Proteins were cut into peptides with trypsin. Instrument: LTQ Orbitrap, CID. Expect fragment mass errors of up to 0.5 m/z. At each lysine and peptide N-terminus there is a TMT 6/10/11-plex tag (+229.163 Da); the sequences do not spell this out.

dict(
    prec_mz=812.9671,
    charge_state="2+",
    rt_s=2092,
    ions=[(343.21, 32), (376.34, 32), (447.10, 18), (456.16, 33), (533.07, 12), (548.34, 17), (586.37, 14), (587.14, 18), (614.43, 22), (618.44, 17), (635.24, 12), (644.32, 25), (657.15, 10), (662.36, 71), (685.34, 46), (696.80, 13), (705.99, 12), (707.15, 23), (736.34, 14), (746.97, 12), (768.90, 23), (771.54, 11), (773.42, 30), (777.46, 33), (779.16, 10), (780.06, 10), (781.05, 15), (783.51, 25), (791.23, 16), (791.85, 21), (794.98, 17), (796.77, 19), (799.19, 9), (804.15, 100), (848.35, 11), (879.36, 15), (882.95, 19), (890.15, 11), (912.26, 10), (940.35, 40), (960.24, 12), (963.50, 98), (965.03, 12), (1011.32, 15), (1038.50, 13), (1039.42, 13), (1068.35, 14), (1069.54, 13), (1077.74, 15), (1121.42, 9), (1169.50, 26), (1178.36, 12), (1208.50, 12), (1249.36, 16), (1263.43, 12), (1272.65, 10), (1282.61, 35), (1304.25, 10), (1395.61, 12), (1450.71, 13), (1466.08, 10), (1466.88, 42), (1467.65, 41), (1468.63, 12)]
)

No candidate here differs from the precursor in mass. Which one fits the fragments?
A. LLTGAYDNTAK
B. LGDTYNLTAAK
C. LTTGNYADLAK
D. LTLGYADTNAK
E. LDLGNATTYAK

Candidate A, LLTGAYDNTAK.

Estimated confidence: 0.99
Peak identities:
m/z 343.21: b1
m/z 376.34: y1
m/z 447.10: y2
m/z 456.16: b2
m/z 548.34: y3
m/z 586.37: a4
m/z 614.43: b4
m/z 644.32: y4-H2O
m/z 662.36: y4
m/z 685.34: b5
m/z 777.46: y5
m/z 804.15: precursor-H2O^2
m/z 848.35: b6
m/z 940.35: y6
m/z 963.50: b7
m/z 1011.32: y7
m/z 1068.35: y8
m/z 1169.50: y9
m/z 1282.61: y10